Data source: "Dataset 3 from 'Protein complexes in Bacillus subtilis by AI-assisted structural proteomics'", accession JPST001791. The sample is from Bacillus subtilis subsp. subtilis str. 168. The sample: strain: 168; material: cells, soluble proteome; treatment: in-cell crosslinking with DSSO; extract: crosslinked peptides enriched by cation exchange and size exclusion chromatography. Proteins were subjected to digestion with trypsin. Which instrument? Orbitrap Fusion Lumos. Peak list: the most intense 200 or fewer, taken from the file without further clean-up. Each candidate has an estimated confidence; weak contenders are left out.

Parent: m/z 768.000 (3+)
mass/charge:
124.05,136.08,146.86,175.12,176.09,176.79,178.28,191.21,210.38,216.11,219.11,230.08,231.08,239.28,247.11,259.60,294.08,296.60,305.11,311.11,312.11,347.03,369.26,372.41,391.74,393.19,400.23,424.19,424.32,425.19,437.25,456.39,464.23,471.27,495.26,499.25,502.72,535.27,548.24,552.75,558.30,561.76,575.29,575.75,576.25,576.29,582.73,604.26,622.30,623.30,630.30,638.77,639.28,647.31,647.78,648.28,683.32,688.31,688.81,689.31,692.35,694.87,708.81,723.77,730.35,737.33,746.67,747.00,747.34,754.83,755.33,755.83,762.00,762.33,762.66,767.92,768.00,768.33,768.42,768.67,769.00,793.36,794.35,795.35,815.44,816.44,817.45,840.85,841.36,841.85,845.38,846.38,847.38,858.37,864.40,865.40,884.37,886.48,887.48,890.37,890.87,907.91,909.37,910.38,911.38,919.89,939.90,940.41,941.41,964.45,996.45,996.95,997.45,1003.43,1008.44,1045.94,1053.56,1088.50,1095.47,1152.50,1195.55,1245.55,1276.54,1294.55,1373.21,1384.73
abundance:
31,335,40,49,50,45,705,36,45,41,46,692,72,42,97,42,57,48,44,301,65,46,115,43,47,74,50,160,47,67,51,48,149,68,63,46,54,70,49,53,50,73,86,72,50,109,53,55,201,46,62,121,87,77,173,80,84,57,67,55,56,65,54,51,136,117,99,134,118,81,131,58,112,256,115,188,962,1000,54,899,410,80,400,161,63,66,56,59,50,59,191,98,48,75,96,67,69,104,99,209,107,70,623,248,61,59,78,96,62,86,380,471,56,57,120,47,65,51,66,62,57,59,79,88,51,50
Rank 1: YM[+15.9949]LVDGHGNFGSVDGDSAAAM[+15.9949]R (99%)
Molecular formula: C95H144N28O35S2
Monoisotopic mass: 2300.9790 Da
Matched intensity: 71%
Cleavages seen: 15 of 21
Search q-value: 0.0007
Protein match: DNA gyrase subunit A (gyrA, P05653)
Protein positions: 101-122
Observed mass: 2300.978 Da
Peak assignments: imm Y (136.08), y1 (175.12), b2-CH4SO (247.11), b2 (311.11), b2 M+1 (312.11), y3 (393.19), y4-CH4SO (400.23), b3 (424.19), b3 M+1 (425.19), y4 (464.23), y5-CH4SO (471.27), y5 (535.27), y11 2+ (548.24), y6-CH4SO (558.30), b10 2+ (575.75), b10 2+ M+1 (576.25), b11 2+ (604.26), y6 (622.30), y6 M+1 (623.30), b12-H2O 2+ (638.77), b12-H2O 2+ M+1 (639.28), b12 2+ (647.78), b12 2+ M+1 (648.28), b13-H2O 2+ (688.31), b13-NH3 2+ (688.81), b13-NH3 2+ M+1 (689.31), y8-CH4SO (730.35), y7 (737.33), precursor-CH4SO 3+ (746.67), precursor-CH4SO 3+ M+1 (747.00), precursor-CH4SO 3+ M+2 (747.34), b14 2+ (754.83), b14 2+ M+1 (755.33), b14 2+ M+2 (755.83), precursor-H2O 3+ (762.00), precursor-NH3 3+ (762.33), precursor-NH3 3+ M+1 (762.66), precursor 3+ (768.00), precursor 3+ M+1 (768.33), precursor 3+ M+2 (768.67), precursor 3+ M+3 (769.00), y8 (794.35), y8 M+1 (795.35), b16 2+ (840.85), b16 2+ M+1 (841.36), b16 2+ M+2 (841.85), y9-CH4SO (845.38), y9-CH4SO M+1 (846.38), y9-CH4SO M+2 (847.38), y18-CH4SO 2+ (858.37), b17 2+ (884.37), y18 2+ (890.37), y18 2+ M+1 (890.87), y19-CH4SO 2+ (907.91), y9 (909.37), y9 M+1 (910.38), y9 M+2 (911.38), b18 2+ (919.89), y19 2+ (939.90), y19 2+ M+1 (940.41), y20-CH4SO 2+ (964.45), y20 2+ (996.45), y20 2+ M+1 (996.95), y20 2+ M+2 (997.45), b9 (1003.43), y10 (1008.44), y12-CH4SO (1088.50), y11 (1095.47), y12 (1152.50), b12-H2O (1276.54), b12 (1294.55)